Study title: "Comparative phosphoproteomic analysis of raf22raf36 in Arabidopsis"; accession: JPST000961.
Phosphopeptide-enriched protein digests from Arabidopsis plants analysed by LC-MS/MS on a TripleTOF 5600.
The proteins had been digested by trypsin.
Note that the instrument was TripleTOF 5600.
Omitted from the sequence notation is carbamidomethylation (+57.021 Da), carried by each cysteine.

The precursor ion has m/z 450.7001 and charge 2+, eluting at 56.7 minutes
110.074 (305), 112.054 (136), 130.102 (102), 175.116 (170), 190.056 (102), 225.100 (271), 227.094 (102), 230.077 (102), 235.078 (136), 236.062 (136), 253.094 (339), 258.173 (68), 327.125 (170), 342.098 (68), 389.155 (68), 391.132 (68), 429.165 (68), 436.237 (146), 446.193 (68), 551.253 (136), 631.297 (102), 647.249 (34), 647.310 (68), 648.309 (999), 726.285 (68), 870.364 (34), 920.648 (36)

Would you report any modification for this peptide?
No, none.

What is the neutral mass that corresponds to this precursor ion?
Subtract 1.00728 from the m/z and multiply the result by 2: 899.386 Da.

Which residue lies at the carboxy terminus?
Arginine, R.

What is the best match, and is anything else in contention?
{"DHPDNFR": "95%"}

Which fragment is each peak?
- 175.12: y_1+
- 436.24: y_3+
- 551.25: y_4+
- 648.31: y_5+
- 253.09: b_2+
- 726.29: b_6+
- 235.08: b_2-H2O+
- 225.10: a_2+
- 230.08: internal DN

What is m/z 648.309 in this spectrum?
m/z 648.309 corresponds to y_5+, i.e. the last 5 residues (PDNFR), charge 1+.